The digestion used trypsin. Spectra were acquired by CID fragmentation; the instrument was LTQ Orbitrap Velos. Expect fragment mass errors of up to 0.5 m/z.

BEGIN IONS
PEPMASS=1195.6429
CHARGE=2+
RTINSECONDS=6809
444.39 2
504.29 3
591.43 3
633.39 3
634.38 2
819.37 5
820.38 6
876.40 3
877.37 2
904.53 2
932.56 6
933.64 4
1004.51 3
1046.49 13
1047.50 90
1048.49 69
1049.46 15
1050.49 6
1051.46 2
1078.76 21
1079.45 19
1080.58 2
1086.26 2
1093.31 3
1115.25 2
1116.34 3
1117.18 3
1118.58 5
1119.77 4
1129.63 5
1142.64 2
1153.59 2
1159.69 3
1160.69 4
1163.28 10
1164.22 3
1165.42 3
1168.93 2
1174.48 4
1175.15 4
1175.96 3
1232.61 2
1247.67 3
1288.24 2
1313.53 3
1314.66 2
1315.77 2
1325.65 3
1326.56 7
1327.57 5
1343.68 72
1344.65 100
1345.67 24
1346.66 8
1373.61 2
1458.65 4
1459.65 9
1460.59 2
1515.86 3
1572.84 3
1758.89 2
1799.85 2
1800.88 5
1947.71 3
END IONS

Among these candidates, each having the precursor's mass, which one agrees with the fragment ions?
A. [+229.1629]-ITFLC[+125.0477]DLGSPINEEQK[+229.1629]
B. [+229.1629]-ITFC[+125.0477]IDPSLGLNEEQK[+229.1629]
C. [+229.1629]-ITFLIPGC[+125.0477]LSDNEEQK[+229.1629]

[+229.1629]-ITFC[+125.0477]IDPSLGLNEEQK[+229.1629] (B).

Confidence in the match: confident, 99%
Fragment annotation: 1344.65 is b9; 1047.50 is b6; 1343.68 is y10; 1048.49 is b6 iso1; 1345.67 is b9 iso1; 1046.49 is y7; 932.56 is b5; 819.37 is b4; 1458.65 is y11; 933.64 is b5 iso1; 1159.69 is y8; 876.40 is y5; 504.29 is y2; 633.39 is y3; 591.43 is b3; 1325.65 is y10-18; 877.37 is y5 iso1; 1799.85 is y13; 1373.61 is a10; 1142.64 is y8-17; 904.53 is a5